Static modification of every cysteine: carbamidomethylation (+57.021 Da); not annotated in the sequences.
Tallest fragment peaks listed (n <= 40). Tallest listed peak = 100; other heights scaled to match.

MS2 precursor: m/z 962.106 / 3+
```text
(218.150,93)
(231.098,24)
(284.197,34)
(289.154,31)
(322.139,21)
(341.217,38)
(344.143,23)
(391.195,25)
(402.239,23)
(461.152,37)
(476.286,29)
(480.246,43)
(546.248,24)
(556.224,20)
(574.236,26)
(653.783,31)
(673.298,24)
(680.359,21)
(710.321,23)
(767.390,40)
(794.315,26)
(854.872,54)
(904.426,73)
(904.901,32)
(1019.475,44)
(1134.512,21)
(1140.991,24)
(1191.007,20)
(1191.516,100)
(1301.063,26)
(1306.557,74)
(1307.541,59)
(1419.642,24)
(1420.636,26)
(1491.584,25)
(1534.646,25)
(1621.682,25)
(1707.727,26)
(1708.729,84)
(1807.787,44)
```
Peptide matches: {"GILGYTEDDIVSSDLN(+0.98)GDDHSSIFDAK": "99%"}
PTMs: deamidation on N16; Theoretical neutral mass: 2883.2934 Da; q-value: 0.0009; Taxon: Aspergillus brasiliensis; Residues whose order the peaks leave open: G1-L3, T6-I10, D19-H20, S22-I23, F24-D25, A26-K27
Peak assignments:
218.15	y2
231.10	internal-TE
284.20	b3
322.14	internal-GYT
341.22	b4
344.14	internal-DDI
461.15	internal-TEDD
480.25	y4
653.78	y12++
680.36	y6
710.32	y13++
767.39	y7
854.87	y16++
1019.48	y9
1134.51	y10
1191.01	y22++
1191.52	y11
1301.06	y24++
1306.56	y12
1419.64	y13
1420.64	y13 iso1
1534.65	y14
1621.68	y15
1708.73	y16
1807.79	y17

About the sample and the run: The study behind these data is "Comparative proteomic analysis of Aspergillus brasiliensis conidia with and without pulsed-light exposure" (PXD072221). The sample is from Aspergillus brasiliensis CBS 101740. Sample details: strain: CBS 101740; material: conidia; treatment: pulsed light; dose: 1.24 J/cm2. Peptides were produced with trypsin as the protease. The mass spectrometer used for acquisition was Q Exactive HF.